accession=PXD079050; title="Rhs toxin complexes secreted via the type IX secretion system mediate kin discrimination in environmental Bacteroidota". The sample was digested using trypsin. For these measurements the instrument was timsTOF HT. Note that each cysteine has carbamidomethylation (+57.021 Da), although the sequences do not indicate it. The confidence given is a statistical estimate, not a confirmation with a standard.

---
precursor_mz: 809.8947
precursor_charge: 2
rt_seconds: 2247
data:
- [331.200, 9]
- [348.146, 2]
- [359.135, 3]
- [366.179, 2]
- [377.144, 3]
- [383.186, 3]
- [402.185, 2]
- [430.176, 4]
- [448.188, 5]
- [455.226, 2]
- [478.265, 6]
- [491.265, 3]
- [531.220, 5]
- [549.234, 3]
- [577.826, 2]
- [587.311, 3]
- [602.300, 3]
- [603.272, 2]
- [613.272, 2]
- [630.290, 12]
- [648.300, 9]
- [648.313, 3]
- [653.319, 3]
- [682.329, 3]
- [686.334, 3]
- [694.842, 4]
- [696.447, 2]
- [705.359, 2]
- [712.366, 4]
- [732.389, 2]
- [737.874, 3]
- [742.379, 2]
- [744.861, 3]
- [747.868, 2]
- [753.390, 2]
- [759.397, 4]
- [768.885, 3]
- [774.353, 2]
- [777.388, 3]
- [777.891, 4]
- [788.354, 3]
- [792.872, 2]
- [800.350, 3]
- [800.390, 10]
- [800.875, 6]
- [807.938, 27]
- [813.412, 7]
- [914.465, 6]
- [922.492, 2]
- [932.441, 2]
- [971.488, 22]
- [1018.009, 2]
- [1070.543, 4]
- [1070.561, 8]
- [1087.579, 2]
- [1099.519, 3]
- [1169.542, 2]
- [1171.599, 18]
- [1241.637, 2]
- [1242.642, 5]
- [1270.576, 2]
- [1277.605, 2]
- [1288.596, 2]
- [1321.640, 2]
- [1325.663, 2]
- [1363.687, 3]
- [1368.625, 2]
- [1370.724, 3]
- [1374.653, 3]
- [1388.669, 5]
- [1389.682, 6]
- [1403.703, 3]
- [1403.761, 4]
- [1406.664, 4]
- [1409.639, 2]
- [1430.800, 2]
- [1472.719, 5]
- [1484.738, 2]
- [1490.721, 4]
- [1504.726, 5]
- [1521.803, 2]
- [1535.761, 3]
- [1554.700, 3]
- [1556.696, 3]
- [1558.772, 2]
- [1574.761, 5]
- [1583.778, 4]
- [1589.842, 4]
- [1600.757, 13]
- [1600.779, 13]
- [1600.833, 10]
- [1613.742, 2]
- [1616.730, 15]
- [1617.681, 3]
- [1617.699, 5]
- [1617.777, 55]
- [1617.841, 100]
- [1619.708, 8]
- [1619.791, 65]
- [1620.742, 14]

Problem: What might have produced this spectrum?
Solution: AGTM[Oxidation]ATVGTTSFFPSK
How sure: almost certain, 99%

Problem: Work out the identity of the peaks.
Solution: 331.200 [y3]; 359.135 [b4-H2O]; 377.144 [b4]; 430.176 [b5-H2O]; 448.188 [b5]; 478.265 [y4]; 531.220 [b6-H2O]; 549.234 [b6]; 630.290 [b7-H2O]; 648.300 [b7]; 686.334 [y13-H2O++]; 712.366 [y6]; 742.379 [b9-CH4SO]; 777.891 [p-CH4SO++]; 788.354 [b9-H2O]; 800.875 [p-H2O++]; 813.412 [y7]; 914.465 [y8]; 971.488 [y9]; 1070.543 [y10]; 1171.599 [y11]; 1242.642 [y12]; 1270.576 [b13-H2O]; 1288.596 [b13]; 1321.640 [b14-CH4SO]; 1389.682 [y13]; 1472.719 [y14-H2O]; 1490.721 [y14]